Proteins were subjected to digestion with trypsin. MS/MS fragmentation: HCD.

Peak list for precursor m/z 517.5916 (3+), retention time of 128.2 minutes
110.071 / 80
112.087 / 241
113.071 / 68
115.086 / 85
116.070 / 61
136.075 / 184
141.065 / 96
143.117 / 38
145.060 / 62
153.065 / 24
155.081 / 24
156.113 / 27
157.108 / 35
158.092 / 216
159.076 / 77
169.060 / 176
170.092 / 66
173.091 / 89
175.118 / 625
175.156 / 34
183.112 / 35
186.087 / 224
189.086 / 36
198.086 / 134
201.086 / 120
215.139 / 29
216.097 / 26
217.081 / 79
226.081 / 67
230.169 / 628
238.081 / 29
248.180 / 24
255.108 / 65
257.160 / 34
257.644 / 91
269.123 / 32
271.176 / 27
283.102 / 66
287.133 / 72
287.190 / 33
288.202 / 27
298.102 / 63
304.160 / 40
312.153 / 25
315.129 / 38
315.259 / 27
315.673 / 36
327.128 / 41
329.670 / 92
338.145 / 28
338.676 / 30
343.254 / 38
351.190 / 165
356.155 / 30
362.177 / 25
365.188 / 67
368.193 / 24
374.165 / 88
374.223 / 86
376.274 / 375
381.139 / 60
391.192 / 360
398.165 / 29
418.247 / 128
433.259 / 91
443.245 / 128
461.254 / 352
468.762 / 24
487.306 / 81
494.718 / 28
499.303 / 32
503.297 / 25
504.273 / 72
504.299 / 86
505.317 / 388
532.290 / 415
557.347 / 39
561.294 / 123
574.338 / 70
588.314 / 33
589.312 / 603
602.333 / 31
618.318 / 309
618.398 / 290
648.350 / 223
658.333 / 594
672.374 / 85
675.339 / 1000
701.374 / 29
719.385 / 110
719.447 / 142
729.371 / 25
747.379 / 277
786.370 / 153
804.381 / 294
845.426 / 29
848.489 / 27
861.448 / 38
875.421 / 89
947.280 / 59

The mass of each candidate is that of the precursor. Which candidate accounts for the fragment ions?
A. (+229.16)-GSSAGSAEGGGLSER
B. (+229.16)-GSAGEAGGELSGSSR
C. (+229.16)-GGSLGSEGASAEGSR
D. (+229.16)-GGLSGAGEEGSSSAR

Pick A, (+229.16)-GSSAGSAEGGGLSER.

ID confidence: high
Fragment annotation: y7+ at 675.339; cleaved tag at 230.169; y1+ at 175.118; b5+ at 589.312; b6-H2O+ at 658.333; b4+ at 532.290; y3+ at 391.192; b3+ at 461.254; y6+ at 618.318; y8+ at 804.381; b7+ at 747.379; immonium R-NH3 at 112.087; y1-NH3+ at 158.092; y8-H2O+ at 786.370; internal SAG-H2O at 198.086; b3-H2O+ at 443.245; y5+ at 561.294; internal AE at 201.086; a7+ at 719.385; internal SA-H2O at 141.065; a3+ at 433.259; internal AE-CO at 173.091; y9+ at 875.421; y3-NH3+ at 374.165; a4+ at 504.299; b2+ at 374.223; internal SE at 217.081; internal SA at 159.076; y4+ at 504.273; y2-NH3+ at 287.133; internal GS at 145.060; y2+ at 304.160; internal AEGG at 315.129; internal SE-CO at 189.086; y1-H2O+ at 157.108; b1+ at 287.190; internal SAG at 216.097; b7-H2O+ at 729.371